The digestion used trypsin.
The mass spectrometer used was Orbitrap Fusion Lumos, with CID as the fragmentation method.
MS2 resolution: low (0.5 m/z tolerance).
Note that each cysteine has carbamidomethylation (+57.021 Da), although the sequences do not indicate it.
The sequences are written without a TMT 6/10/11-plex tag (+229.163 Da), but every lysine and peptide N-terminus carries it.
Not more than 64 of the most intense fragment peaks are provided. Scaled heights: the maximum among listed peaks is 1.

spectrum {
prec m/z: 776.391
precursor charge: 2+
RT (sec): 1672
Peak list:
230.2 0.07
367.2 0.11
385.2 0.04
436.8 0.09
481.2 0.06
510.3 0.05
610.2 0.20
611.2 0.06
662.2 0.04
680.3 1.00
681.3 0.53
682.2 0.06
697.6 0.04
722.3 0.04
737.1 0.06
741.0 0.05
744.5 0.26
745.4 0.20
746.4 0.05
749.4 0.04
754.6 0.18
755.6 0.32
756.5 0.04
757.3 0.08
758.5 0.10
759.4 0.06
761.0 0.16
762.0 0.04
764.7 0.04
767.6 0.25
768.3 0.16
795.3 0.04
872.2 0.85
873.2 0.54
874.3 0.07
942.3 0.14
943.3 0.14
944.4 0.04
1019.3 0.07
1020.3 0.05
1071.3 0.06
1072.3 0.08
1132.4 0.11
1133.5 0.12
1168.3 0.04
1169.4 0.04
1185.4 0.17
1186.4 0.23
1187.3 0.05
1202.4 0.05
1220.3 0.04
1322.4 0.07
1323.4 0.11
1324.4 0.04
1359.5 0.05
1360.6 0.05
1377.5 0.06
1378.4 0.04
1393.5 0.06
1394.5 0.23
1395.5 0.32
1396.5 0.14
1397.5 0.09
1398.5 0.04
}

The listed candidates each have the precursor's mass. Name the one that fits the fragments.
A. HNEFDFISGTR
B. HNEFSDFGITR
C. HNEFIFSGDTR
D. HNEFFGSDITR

HNEFDFISGTR, choice A. Looking at matched b and y ions, we get 15 for A, 9 for B, 10 for C and 9 for D.

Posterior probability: 99%
What each peak is: {"680.3": "y6", "795.3": "y7", "942.3": "y8", "1071.3": "y9", "1185.4": "y10", "367.2": "b1", "481.2": "b2", "610.2": "b3", "757.3": "b4", "872.2": "b5", "436.8": "b5++", "1019.3": "b6", "1132.4": "b7", "1377.5": "b10", "662.2": "y6-H2O", "1168.3": "y10-NH3", "1202.4": "b8-NH3", "1359.5": "b10-H2O", "767.6": "parent-H2O++", "611.2": "b3 13C", "681.3": "y6 13C", "873.2": "b5 13C", "1020.3": "b6 13C", "1169.4": "y10-NH3 13C", "1378.4": "b10 13C"}